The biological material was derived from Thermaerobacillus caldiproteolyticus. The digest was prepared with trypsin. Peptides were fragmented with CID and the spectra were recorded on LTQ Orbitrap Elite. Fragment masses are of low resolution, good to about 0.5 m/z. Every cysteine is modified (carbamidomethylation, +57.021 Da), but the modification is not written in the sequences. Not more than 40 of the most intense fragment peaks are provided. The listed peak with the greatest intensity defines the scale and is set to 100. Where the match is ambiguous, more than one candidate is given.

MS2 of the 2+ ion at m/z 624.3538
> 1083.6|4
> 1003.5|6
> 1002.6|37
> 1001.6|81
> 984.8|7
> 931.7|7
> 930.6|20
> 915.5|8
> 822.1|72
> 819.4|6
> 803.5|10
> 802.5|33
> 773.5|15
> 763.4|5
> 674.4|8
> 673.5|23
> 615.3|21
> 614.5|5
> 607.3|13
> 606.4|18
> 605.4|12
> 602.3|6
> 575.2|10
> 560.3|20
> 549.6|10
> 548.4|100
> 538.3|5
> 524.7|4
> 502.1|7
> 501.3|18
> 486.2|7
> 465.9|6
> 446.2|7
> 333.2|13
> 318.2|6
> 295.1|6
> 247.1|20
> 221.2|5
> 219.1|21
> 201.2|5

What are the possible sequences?
FVAQELNLSVK
Match confidence: 99%

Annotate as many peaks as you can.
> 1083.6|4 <?>
> 1003.5|6 <?>
> 1002.6|37 <?>
> 1001.6|81 <y9>
> 984.8|7 <?>
> 931.7|7 <y8 13C>
> 930.6|20 <y8>
> 915.5|8 <b8>
> 822.1|72 <?>
> 819.4|6 <?>
> 803.5|10 <y7 13C>
> 802.5|33 <y7>
> 773.5|15 <?>
> 763.4|5 <?>
> 674.4|8 <y6 13C>
> 673.5|23 <y6>
> 615.3|21 <prec-H2O++>
> 614.5|5 <?>
> 607.3|13 <?>
> 606.4|18 <?>
> 605.4|12 <?>
> 602.3|6 <?>
> 575.2|10 <b5>
> 560.3|20 <y5>
> 549.6|10 <?>
> 548.4|100 <?>
> 538.3|5 <?>
> 524.7|4 <?>
> 502.1|7 <?>
> 501.3|18 <y9++>
> 486.2|7 <?>
> 465.9|6 <y8++>
> 446.2|7 <?>
> 333.2|13 <y3>
> 318.2|6 <b3>
> 295.1|6 <?>
> 247.1|20 <b2>
> 221.2|5 <?>
> 219.1|21 <a2>
> 201.2|5 <?>

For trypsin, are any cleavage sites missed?
Zero.